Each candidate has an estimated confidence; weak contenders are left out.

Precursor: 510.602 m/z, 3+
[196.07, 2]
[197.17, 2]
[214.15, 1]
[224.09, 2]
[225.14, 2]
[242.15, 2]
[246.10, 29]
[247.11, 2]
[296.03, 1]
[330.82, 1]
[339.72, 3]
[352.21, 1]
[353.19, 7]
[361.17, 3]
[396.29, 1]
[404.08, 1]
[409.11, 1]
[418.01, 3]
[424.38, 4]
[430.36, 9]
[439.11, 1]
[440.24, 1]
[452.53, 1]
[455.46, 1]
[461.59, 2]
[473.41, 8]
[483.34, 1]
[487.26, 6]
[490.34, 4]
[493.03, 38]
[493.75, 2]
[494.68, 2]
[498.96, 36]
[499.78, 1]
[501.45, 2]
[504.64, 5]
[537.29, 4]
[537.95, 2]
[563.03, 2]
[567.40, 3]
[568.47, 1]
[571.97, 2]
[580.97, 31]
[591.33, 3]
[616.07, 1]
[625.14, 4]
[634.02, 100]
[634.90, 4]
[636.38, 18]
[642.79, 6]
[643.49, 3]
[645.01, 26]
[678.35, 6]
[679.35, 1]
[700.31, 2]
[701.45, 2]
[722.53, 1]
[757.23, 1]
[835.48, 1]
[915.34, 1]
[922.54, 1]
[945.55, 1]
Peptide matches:
  QIQSKPGLSTEDAR (confidence 99%)
Formula: C63H108N20O24
Explained intensity: 58%
Backbone bonds with an ion: 9 of 13
Residues whose order the peaks leave open: Q1-I2, P6-L8, A13-R14
Interpreted peaks: {"b12-18^2+": 634.02, "y11^2+": 580.97, "y2": 246.10, "y12^2+": 645.01, "y12^3+": 430.36, "y9^2+": 473.41, "b3-17": 353.19, "b12^2+": 642.79, "prec-18^3+": 504.64, "y10^2+": 537.29, "y4": 490.34, "y5": 591.33, "b5-18": 567.40, "y3": 361.17, "y6^2+": 339.72, "b5-18 isotope": 568.47}

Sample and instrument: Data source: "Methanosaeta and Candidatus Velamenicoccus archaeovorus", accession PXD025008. Experimental condition: run type: fraction series; organism: Methanosaeta and Candidatus Velamenicoccus archaeovorus (enrichment culture); material: cells; medium: methanogenic medium with limonene as carbon source; extract: 10 000 S pellet (10kS cells); fraction: gel slice 10. The protease used was trypsin. Note that the data were acquired on LTQ Orbitrap Velos with CID fragmentation. Fragment m/z values are accurate only to about 0.5.